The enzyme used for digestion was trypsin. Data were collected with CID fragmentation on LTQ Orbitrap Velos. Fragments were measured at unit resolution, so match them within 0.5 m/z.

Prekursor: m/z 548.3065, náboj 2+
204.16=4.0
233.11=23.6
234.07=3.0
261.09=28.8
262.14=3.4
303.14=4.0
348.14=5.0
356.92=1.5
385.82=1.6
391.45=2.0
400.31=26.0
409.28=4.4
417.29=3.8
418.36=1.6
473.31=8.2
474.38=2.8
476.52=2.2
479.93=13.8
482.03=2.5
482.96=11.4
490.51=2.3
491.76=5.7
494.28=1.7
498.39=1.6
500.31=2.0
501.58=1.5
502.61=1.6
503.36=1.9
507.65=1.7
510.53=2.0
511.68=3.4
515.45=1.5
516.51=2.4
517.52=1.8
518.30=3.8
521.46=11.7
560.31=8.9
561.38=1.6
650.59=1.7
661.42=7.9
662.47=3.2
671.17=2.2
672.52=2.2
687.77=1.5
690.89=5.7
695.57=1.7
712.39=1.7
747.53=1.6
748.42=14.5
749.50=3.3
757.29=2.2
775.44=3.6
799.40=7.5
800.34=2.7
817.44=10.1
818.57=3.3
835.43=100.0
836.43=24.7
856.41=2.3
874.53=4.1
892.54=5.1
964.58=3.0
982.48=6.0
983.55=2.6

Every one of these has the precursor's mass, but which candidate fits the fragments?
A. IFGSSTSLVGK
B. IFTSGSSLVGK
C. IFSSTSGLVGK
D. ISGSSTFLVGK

Option C. Series b and y, matched ions: 9 for A, 9 for B, 13 for C and 5 for D.

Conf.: secure, 99%
Peak identities: y2 204.16; y3 303.14; y5 473.31; y6 560.31; y7 661.42; y8 748.42; y9 835.43; y10 982.48; y10^2 491.76; b2 261.09; b3 348.14; b9 892.54; y9-18 817.44; y10-18 964.58; y10-18^2 482.96; b4-18 417.29; b5-18 518.30; b8-18 775.44; b9-18 874.53; a2 233.11; y5 13C 474.38; y6 13C 561.38; y7 13C 662.47; y8 13C 749.50; y9-18 13C 818.57; y9 13C 836.43; y10 13C 983.55